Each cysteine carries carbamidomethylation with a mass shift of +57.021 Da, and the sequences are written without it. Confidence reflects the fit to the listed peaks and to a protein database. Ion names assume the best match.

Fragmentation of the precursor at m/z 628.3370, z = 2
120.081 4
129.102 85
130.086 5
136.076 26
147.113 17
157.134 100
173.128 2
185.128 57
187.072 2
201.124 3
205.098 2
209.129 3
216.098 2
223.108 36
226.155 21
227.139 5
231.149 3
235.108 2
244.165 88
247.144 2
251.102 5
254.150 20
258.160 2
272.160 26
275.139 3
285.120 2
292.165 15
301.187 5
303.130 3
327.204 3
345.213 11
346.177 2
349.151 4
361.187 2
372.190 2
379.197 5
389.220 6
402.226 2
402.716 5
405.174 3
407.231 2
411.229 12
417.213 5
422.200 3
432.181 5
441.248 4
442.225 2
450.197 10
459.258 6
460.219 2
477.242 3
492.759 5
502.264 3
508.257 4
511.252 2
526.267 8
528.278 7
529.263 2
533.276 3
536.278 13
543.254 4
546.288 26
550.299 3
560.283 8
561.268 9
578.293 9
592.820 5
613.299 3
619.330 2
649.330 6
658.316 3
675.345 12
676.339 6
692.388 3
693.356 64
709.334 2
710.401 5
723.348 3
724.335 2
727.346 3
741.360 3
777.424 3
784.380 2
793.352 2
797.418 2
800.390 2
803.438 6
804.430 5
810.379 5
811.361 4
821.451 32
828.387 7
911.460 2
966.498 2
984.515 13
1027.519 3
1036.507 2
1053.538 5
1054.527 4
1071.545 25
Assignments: 157.134 is a(2); 244.165 is y(2); 129.102 is y(1)-H2O; 693.356 is y(6); 185.128 is b(2); 223.108 is internal SY-CO; 821.451 is y(7); 136.076 is imm(Y); 272.160 is b(3); 546.288 is y(5); 1071.545 is y(9); 226.155 is y(2)-H2O; 254.150 is b(3)-H2O; 147.113 is y(1); 292.165 is internal YK; 984.515 is y(8); 536.278 is y(9)^2; 675.345 is y(6)-H2O; 411.229 is y(7)^2; 345.213 is y(3); 450.197 is internal FSNT; 526.267 is internal SYKF; 528.278 is y(5)-H2O; 803.438 is y(7)-H2O; 459.258 is y(4); 804.430 is y(7)-NH3; 402.716 is y(7)-NH3^2; 492.759 is y(8)^2; 251.102 is internal SY; 1053.538 is y(9)-H2O; 227.139 is y(2)-NH3; 417.213 is b(4)-H2O; 130.086 is y(1)-NH3; 379.197 is internal SYK; 592.820 is y(10)^2; 441.248 is y(4)-H2O; 1054.527 is y(9)-NH3; 349.151 is internal FSN; 120.081 is imm(F); 201.124 is internal LS; 303.130 is internal SNT; 327.204 is y(3)-H2O; 966.498 is y(8)-H2O; 911.460 is b(8); 402.226 is y(7)-H2O^2; 216.098 is internal NT; 235.108 is internal FS; 442.225 is y(4)-NH3; 797.418 is b(7); 285.120 is internal SNT-H2O; 173.128 is internal LS-CO; 619.330 is parent-H2O^2; 361.187 is internal SYK-H2O; 529.263 is y(5)-NH3
Likeliest peptide: ALSYKFSNTPK
Confidence: 99%
Modified residues: none; Theoretical neutral mass: 1254.6608 Da; Bonds covered: 10 of 10; Neutral mass: 1254.659 Da; Order not fixed by the main ion series: none

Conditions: Sample details: run type: standard. Fragmentation mode: HCD. Material: synthetic peptides.